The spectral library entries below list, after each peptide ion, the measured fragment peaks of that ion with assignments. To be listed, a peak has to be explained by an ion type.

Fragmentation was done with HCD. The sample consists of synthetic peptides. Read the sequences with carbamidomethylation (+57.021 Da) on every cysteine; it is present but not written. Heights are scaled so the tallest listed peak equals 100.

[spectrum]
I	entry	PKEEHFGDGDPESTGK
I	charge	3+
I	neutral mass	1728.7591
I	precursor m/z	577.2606
add_peak(120.080, 8) imm. F
add_peak(129.102, 77) y_1-H2O
add_peak(147.113, 18) y_1
add_peak(204.133, 13) y_2
add_peak(226.154, 17) b_2
add_peak(309.658, 22) y_6^2
add_peak(311.153, 16) b_5^2
add_peak(384.687, 38) b_6^2
add_peak(392.211, 10) y_4
add_peak(413.197, 11) b_7^2
add_peak(470.710, 33) b_8^2
add_peak(524.248, 16) KEEH internal
add_peak(547.727, 10) b_10-H2O^2
add_peak(555.239, 15) y_11^2
add_peak(556.736, 100) b_10^2
add_peak(571.250, 65) prec-H2O^3
add_peak(618.309, 85) y_6
add_peak(621.299, 20) b_5
add_peak(623.768, 13) y_12^2
add_peak(669.781, 15) b_12^2
add_peak(688.285, 8) y_13^2
add_peak(743.805, 16) y_14-H2O^2
add_peak(752.813, 66) y_14^2
add_peak(790.357, 19) y_8
add_peak(816.860, 52) y_15^2
add_peak(905.377, 14) y_9
add_peak(962.406, 44) y_10
add_peak(1109.463, 14) y_11
add_peak(1112.455, 11) b_10
Match probability: 99%